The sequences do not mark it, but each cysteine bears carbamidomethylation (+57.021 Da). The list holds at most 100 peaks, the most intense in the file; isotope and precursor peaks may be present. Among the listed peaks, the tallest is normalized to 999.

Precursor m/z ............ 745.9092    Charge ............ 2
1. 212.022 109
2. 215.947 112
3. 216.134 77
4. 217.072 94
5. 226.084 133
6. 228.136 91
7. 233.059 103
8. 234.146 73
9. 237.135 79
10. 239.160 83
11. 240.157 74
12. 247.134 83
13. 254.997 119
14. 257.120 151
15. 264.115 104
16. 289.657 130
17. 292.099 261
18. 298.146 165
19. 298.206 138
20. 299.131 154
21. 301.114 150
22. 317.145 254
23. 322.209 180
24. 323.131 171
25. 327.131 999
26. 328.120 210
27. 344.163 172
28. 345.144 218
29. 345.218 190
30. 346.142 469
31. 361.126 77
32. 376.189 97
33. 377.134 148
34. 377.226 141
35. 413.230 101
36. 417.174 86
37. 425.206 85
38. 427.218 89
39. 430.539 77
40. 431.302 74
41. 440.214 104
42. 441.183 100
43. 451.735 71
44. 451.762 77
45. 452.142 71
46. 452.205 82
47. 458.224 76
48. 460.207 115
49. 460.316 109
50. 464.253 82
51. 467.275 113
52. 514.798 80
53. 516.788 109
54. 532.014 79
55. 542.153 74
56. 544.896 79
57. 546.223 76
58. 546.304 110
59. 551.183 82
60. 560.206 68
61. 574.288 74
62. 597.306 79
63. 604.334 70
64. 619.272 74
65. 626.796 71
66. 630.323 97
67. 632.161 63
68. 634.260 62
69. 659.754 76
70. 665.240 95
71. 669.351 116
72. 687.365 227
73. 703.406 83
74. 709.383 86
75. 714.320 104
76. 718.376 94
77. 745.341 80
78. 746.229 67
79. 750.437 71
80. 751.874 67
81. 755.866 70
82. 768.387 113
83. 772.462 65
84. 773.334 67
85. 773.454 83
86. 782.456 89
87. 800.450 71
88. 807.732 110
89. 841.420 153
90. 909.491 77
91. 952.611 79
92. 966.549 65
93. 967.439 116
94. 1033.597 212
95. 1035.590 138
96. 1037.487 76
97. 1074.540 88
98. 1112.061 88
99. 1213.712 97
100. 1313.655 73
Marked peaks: 234.146 y2, 460.316 y4, 1033.597 y9, 345.144 b3, 458.224 b4, 216.134 y2-H2O, 226.084 b2-H2O, 327.131 b3-H2O, 328.120 b3-NH3, 440.214 b4-H2O, 317.145 a3, 427.218 internal PVTE, 574.288 internal PVTEF
Ranking:
1) [+42.0106]-SNTLPVTEFLLSK	0.90
Modifications: acetylation on the N-terminus; Error: +0.7 ppm; Cleavages seen: 4 of 12; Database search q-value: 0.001; Organism: Saccharomyces cerevisiae

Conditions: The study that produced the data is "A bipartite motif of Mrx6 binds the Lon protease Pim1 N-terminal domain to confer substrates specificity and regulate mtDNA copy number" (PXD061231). The specimen is from Saccharomyces cerevisiae. The proteins were cleaved with trypsin. The peptides were measured on impact II. Fragments with a clear isotope pattern were recalculated as singly charged ions.